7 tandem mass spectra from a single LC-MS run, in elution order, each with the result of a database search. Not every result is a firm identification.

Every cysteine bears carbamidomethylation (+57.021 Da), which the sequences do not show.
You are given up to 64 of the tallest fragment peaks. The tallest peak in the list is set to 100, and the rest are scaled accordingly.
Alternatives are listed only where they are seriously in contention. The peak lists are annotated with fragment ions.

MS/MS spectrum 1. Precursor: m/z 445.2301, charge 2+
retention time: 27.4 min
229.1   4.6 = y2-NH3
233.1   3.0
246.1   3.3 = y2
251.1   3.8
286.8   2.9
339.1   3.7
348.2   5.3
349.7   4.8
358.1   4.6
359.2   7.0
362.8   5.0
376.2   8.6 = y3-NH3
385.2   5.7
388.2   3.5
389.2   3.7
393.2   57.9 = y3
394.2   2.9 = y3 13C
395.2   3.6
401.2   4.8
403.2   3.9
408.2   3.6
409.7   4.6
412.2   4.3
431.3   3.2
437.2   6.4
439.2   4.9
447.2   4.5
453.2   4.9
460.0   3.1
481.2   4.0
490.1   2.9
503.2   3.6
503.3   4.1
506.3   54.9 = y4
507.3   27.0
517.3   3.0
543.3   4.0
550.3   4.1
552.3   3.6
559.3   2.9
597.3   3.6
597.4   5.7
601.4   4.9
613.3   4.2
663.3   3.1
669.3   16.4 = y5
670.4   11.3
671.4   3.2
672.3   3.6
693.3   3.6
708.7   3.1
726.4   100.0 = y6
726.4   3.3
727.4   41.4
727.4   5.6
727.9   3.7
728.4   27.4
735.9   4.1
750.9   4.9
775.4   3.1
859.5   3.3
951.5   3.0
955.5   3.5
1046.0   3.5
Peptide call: YGYIFAR (confidence 99%)
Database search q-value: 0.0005
Neutral mass: 888.446 Da
Residues the ladder does not order: A6-R7

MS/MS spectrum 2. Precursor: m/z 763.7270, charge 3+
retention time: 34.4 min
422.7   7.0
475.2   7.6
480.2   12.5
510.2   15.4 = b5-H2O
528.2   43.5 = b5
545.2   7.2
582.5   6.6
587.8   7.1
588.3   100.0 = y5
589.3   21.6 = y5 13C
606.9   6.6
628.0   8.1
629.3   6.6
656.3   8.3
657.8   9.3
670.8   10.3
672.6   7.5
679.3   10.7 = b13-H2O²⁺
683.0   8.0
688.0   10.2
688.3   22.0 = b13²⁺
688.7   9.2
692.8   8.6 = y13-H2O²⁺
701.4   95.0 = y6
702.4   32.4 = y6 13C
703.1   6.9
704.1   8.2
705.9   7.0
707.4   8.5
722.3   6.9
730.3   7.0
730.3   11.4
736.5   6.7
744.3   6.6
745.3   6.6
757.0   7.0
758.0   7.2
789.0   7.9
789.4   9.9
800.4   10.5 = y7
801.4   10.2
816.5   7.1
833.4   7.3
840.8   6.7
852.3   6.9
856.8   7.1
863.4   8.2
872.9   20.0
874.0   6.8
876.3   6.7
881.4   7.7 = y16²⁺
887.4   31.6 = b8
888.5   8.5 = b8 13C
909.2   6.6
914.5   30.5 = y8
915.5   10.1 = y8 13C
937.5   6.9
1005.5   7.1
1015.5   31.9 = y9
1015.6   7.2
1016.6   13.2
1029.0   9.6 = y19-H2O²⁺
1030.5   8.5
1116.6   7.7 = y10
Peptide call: TIQGQPYVANTTTNVIGQEVR (confidence 90%)
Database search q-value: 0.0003
Neutral mass: 2288.159 Da
Residues the ladder does not order: T1-Q5, P6-V8, A9-T11, G17-R21

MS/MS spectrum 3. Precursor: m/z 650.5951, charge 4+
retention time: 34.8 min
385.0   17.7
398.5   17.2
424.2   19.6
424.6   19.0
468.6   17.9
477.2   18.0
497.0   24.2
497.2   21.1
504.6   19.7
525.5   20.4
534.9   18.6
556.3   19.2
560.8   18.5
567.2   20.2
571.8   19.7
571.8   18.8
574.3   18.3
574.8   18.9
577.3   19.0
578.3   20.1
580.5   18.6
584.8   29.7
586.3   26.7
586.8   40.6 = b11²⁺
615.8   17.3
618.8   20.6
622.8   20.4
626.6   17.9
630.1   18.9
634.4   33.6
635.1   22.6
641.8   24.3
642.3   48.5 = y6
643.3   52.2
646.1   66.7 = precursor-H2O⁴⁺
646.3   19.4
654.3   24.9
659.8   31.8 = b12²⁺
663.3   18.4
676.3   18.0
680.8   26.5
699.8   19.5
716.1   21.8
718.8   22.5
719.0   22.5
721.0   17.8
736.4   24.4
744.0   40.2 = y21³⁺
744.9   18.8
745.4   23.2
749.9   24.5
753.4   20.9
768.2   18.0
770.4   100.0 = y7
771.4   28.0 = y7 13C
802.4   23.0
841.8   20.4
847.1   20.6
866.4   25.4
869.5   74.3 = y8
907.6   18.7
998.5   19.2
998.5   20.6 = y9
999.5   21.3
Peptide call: EIKNGRLAMSAM(ox)LGLEVQSHITGK (confidence 65%) or EIKNGRLAM(ox)SAMLGLEVQSHITGK (confidence 25%)
The peaks do not settle the modification site.
Neutral mass: 2598.351 Da

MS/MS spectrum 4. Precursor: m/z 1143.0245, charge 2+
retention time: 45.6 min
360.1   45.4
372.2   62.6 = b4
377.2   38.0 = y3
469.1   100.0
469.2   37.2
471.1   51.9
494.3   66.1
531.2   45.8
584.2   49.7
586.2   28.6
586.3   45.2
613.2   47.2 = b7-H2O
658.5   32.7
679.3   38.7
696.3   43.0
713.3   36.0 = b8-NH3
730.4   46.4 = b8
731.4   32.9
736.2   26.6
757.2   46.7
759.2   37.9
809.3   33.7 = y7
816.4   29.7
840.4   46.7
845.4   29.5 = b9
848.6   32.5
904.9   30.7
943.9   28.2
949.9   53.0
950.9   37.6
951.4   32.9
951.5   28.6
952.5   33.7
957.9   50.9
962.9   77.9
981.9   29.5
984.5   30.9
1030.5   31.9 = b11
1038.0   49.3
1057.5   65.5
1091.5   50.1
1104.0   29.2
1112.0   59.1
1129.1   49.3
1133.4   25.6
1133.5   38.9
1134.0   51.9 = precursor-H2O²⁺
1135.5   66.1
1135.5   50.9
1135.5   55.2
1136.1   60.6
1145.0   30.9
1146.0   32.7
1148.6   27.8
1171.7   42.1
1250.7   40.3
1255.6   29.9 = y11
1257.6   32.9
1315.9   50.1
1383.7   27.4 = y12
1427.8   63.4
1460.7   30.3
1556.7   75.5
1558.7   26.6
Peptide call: GTNVSATVDGQLSM(ox)VMGEDMVK (confidence 55%) or GTNVSATVDGQLSMVM(ox)GEDMVK (confidence 25%) or GTNVSATVDGQLSMVMGEDM(ox)VK (confidence 5%)
The peaks do not settle the modification site.
Neutral mass: 2284.034 Da

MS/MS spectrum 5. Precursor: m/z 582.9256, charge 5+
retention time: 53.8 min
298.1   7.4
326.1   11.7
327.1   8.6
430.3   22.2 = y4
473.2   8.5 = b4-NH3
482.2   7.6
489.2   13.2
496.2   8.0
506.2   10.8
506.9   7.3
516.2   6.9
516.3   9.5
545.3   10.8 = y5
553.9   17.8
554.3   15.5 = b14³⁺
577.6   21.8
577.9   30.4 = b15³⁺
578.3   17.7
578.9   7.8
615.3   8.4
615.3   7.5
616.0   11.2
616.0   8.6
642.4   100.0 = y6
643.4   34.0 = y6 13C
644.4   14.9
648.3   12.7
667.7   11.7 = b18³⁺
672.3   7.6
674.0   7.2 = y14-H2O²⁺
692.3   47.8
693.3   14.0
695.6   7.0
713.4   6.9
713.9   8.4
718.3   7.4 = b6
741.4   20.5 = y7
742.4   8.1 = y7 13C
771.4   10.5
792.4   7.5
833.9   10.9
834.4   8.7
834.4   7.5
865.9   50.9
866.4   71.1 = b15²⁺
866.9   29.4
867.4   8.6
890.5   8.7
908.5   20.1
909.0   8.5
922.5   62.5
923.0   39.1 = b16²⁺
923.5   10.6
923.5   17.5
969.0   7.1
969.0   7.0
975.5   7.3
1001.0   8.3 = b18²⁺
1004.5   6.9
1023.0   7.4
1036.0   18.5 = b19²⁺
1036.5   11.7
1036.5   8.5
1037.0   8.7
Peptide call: M(ox)RVSEVYHGRLAMLAIVGAVVPDILGK (confidence 75%) or MRVSEVYHGRLAM(ox)LAIVGAVVPDILGK (confidence 20%)
The peaks do not settle the modification site.
Neutral mass: 2909.592 Da

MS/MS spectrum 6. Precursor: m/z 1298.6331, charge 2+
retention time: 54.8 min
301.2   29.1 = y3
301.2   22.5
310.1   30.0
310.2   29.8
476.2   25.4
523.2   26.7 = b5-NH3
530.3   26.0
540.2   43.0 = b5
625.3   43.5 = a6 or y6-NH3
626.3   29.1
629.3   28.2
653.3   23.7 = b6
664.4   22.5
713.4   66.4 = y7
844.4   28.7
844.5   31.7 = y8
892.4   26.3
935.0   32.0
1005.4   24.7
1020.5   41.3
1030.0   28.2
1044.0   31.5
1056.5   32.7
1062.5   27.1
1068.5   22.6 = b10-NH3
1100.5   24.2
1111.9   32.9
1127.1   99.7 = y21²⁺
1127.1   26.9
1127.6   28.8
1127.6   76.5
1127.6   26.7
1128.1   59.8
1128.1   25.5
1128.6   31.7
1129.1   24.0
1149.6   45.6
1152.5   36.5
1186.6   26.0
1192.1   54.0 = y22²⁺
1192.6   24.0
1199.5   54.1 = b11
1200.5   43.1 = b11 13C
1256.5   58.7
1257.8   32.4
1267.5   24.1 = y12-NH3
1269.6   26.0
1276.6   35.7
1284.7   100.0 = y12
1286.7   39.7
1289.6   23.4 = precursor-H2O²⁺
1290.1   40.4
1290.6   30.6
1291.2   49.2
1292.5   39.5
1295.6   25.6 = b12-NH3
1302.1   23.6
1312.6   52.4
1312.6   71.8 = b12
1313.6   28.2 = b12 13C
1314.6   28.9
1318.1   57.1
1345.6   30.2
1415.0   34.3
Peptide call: DVEPVITSDENIPDDLMALDIGPK (confidence 90%)
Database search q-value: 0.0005
Neutral mass: 2595.252 Da
Residues the ladder does not order: D1-V2, P4-V5, T7-N11, P13-L16, A18-I21, G22-K24

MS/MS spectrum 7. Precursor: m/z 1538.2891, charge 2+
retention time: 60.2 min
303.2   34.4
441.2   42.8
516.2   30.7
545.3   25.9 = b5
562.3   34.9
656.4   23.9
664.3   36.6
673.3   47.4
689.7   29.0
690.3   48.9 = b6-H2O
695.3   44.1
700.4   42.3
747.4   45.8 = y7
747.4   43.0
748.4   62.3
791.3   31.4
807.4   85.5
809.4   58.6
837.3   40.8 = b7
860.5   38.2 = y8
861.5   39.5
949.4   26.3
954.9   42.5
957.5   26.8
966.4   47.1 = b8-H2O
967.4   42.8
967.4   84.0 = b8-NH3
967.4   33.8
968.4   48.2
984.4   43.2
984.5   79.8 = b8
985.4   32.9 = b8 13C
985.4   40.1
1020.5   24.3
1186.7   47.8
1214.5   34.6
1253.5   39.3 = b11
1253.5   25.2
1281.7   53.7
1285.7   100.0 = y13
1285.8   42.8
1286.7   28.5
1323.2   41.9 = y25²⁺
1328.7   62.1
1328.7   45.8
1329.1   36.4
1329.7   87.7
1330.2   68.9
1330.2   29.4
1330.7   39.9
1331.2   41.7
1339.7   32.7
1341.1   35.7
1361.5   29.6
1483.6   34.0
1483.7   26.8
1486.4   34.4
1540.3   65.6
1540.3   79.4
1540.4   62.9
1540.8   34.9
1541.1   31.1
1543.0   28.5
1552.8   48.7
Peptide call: ETLSNYEFPGDDIPVIPGSALLSVEALTK (confidence 90%)
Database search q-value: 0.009
Neutral mass: 3074.564 Da
Residues the ladder does not order: E1-S4, Y6-E7, P9-D11, D12-I16, P17-L21, S23-K29

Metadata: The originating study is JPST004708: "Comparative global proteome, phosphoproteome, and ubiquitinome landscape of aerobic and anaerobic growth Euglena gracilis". Organism(s): Euglena gracilis. Conditions of this sample: strain: NIES-48; material: cells; treatment: anaerobic (sealed, dark, no shaking, 2 days); medium: nitrogen-free modified Cramer-Myers medium pH 3.5; extract: K-epsilon-GG ubiquitin remnant peptide enrichment; method: timsTOF HT, 60 min gradient, DDA. Digestion protease: trypsin. Fragment masses are of low resolution, good to about 0.5 m/z.